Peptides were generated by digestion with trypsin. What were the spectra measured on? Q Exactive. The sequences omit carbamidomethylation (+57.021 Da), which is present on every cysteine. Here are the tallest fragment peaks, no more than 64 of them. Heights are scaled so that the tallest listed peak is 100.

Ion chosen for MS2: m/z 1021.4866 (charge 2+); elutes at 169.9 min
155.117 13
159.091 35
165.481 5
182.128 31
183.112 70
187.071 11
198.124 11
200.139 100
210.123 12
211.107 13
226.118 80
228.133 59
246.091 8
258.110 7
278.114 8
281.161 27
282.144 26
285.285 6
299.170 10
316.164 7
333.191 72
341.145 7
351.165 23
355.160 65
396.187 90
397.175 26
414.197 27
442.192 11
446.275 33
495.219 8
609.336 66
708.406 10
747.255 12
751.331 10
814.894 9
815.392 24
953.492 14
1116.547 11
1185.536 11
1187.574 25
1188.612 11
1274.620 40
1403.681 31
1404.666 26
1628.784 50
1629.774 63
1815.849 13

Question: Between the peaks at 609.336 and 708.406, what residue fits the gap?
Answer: The gap comes to 99.070. The residue that fits is valine (V), residue mass 99.068.

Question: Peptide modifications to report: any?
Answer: No modification to report.

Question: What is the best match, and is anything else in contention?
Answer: QVADPQESAYNMVYLWK
Conf.: very strong
Alternative assignments: none

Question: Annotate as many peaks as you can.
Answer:
| m/z | ion |
|---|---|
| 200.139 | a2 |
| 396.187 | b4-18 |
| 226.118 | internal PQ |
| 333.191 | y2 |
| 609.336 | y4 |
| 355.160 | internal PQE |
| 1629.774 | y13+i |
| 228.133 | b2 |
| 1628.784 | y13 |
| 1274.620 | y10 |
| 159.091 | W immonium |
| 446.275 | y3 |
| 1403.681 | y11 |
| 281.161 | b3-18 |
| 414.197 | b4 |
| 397.175 | b4-17 |
| 282.144 | b3-17 |
| 1187.574 | y9 |
| 953.492 | y7 |
| 211.107 | b2-17 |
| 210.123 | b2-18 |
| 1116.547 | y8 |
| 198.124 | internal PQ-28 |
| 187.071 | internal AD |
| 442.192 | internal PQES |
| 708.406 | y5 |
| 299.170 | b3 |
| 751.331 | b7-17 |
| 814.894 | y13^2 |
| 278.114 | internal YN |
| 246.091 | internal NM |
| 258.110 | internal QE |
| 316.164 | y2-17 |
| 341.145 | internal DPQ |